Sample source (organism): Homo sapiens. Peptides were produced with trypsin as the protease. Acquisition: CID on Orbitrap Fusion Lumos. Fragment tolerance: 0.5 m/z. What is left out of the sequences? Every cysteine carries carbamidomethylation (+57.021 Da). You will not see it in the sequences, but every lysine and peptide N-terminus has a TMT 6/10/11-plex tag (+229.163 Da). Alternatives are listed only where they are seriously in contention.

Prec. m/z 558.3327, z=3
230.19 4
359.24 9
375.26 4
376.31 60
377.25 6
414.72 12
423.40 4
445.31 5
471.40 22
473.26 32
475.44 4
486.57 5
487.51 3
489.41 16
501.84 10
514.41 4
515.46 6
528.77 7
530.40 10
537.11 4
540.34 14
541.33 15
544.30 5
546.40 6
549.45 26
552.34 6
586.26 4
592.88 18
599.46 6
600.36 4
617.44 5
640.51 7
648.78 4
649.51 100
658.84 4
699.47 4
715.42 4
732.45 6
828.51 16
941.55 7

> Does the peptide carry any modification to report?
The answer is no.

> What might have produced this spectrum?
- DLQLEIDQLK (prob. 99%)

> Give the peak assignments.
359.24 -> y1-17; 376.31 -> y1; 377.25 -> y1 isotope; 414.72 -> b5^2+; 423.40 -> y5^2+; 471.40 -> y2-18 or b6^2+; 489.41 -> y2; 528.77 -> b7^2+; 544.30 -> y7^2+; 586.26 -> b3; 592.88 -> b8^2+; 617.44 -> y3; 640.51 -> b9-18^2+; 649.51 -> b9^2+; 699.47 -> b4; 715.42 -> y4-17; 732.45 -> y4; 828.51 -> b5; 941.55 -> b6

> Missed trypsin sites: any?
The peptide contains none.

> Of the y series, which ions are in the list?
y1, y2, y3, y4, y5 and y7.

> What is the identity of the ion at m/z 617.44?
At m/z 617.44 the ion is y3, which denotes the last 3 residues (QLK), charge 1+.

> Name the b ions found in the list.
b3, b4, b5, b6, b7, b8 and b9.